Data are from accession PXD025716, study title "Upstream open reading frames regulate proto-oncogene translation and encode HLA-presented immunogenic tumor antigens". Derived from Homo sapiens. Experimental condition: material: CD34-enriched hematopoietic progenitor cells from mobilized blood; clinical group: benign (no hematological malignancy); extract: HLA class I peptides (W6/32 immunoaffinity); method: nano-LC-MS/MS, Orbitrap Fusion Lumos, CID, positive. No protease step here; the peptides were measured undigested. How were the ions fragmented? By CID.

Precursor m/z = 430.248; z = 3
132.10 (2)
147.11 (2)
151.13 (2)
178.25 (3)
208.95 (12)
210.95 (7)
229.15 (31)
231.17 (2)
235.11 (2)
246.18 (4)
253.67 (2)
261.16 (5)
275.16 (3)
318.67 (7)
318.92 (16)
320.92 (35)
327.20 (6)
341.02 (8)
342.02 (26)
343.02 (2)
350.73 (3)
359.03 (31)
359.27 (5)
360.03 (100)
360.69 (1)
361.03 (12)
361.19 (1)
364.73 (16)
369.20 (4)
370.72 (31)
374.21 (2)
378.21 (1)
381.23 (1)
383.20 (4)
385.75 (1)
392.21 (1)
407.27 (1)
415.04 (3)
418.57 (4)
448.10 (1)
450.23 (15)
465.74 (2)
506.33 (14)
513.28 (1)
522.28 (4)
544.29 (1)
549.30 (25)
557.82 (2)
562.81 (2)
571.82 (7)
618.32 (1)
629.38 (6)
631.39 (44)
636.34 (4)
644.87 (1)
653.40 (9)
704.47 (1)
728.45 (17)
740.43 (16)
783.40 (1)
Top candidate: KTYGVSFFLVK
Confidence: very high, 99%
Alternatives: n/a
Modified residues: none | Formula: C64H97N13O15 | Monoisotopic mass: 1287.7227 Da | Intensity explained: 34% | Bond coverage: 7 of 10 | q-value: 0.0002 | Observed mass: 1287.722 Da
Explained peaks:
132.10 (2) (n/a)
147.11 (2) (y1+)
151.13 (2) (n/a)
178.25 (3) (n/a)
208.95 (12) (n/a)
210.95 (7) (n/a)
229.15 (31) (y2-NH3+)
231.17 (2) (n/a)
235.11 (2) (n/a)
246.18 (4) (y2+)
253.67 (2) (y4++)
261.16 (5) (n/a)
275.16 (3) (b5++)
318.67 (7) (b6++)
318.92 (16) (n/a)
320.92 (35) (n/a)
327.20 (6) (y5++)
341.02 (8) (n/a)
342.02 (26) (n/a)
343.02 (2) (n/a)
350.73 (3) (n/a)
359.03 (31) (n/a)
359.27 (5) (y3+)
360.03 (100) (n/a)
360.69 (1) (n/a)
361.03 (12) (n/a)
361.19 (1) (n/a)
364.73 (16) (n/a)
369.20 (4) (n/a)
370.72 (31) (y6++)
374.21 (2) (n/a)
378.21 (1) (n/a)
381.23 (1) (n/a)
383.20 (4) (b7-H2O++)
385.75 (1) (n/a)
392.21 (1) (b7++)
407.27 (1) (n/a)
415.04 (3) (n/a)
418.57 (4) (n/a)
448.10 (1) (n/a)
450.23 (15) (b4+)
465.74 (2) (b8++)
506.33 (14) (y4+)
513.28 (1) (b9-H2O++)
522.28 (4) (b9++)
544.29 (1) (n/a)
549.30 (25) (b5+)
557.82 (2) (n/a)
562.81 (2) (b10-H2O++)
571.82 (7) (b10++)
618.32 (1) (b6-H2O+)
629.38 (6) (n/a)
631.39 (44) (n/a)
636.34 (4) (b6+)
644.87 (1) (p++)
653.40 (9) (y5+)
704.47 (1) (n/a)
728.45 (17) (n/a)
740.43 (16) (y6+)
783.40 (1) (b7+)